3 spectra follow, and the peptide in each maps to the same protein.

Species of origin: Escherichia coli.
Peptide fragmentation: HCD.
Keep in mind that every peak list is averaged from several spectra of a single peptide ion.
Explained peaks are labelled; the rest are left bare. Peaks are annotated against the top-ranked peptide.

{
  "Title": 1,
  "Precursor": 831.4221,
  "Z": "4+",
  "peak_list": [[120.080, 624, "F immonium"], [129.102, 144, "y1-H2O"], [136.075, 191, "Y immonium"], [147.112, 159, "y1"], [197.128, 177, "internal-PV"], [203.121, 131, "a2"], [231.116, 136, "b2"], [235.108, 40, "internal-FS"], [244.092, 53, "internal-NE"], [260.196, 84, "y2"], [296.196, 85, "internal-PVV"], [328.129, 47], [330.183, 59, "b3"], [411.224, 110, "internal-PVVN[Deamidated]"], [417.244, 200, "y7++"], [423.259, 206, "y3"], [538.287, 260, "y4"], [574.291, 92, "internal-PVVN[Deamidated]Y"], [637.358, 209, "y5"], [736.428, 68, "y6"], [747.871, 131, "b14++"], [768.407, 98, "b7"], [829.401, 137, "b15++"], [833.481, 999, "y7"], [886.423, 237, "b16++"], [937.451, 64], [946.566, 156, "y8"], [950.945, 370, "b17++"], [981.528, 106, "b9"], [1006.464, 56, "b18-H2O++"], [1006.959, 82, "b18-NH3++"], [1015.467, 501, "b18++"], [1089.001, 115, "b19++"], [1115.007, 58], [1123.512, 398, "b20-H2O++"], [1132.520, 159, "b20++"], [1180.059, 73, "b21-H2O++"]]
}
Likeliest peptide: VMVTSHLGRPTEGEYNEEFSLLPVVN[Deamidated]YLK
Estimated probability: 99%

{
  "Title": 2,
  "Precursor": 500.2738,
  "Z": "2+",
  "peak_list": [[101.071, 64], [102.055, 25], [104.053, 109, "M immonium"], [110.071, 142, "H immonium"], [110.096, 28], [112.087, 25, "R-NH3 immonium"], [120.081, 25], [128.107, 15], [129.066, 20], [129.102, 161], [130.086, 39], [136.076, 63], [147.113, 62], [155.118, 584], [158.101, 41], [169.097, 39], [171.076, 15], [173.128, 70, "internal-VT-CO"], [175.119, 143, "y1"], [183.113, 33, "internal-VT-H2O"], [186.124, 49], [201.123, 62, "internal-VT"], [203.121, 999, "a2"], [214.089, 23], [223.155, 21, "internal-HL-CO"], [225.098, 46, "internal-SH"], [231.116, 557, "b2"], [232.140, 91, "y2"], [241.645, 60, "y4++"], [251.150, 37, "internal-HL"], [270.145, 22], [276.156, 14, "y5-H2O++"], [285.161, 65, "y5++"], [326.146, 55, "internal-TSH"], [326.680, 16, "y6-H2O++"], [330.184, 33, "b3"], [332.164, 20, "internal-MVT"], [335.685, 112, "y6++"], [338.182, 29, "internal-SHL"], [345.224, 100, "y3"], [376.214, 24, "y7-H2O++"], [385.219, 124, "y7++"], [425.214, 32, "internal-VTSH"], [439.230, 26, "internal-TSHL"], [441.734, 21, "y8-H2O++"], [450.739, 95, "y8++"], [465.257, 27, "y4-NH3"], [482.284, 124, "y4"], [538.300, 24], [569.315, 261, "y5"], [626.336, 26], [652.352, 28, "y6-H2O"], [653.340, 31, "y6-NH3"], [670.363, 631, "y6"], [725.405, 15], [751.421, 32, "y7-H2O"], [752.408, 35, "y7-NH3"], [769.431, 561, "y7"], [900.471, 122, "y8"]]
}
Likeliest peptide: VMVTSHLGR
Estimated probability: 99%

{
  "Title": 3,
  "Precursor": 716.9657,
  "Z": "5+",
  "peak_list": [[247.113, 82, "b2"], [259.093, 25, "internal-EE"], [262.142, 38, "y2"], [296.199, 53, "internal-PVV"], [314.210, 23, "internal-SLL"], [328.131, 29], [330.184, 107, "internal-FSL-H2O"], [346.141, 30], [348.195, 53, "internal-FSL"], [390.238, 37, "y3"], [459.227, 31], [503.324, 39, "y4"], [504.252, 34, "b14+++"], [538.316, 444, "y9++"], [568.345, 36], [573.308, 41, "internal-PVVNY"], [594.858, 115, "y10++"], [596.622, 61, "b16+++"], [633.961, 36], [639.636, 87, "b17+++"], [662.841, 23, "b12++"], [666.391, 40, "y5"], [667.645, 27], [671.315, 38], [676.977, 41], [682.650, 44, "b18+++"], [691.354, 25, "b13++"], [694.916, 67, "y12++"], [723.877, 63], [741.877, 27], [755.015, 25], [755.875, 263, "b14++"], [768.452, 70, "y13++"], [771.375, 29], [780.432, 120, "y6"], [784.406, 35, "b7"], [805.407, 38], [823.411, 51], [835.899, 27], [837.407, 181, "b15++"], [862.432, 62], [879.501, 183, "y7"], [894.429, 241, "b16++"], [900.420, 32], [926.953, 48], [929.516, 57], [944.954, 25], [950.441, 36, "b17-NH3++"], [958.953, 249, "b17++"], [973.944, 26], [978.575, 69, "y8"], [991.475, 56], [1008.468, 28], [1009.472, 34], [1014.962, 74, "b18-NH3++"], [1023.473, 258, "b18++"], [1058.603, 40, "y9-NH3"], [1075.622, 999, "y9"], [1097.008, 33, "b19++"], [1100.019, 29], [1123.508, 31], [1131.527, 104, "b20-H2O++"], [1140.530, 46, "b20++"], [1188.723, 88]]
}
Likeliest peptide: VM[Oxidation]VTSHLGRPTEGEYNEEFSLLPVVNYLKDK
Estimated probability: 99%

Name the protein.
Phosphoglycerate kinase (pgk, P0A799).

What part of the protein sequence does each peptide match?
VMVTSHLGR (54-62), VMVTSHLGRPTEGEYNEEFSLLPVVNYLK (54-82), VMVTSHLGRPTEGEYNEEFSLLPVVNYLKDK (54-84).

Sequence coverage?
31 of its 387 residues (8%).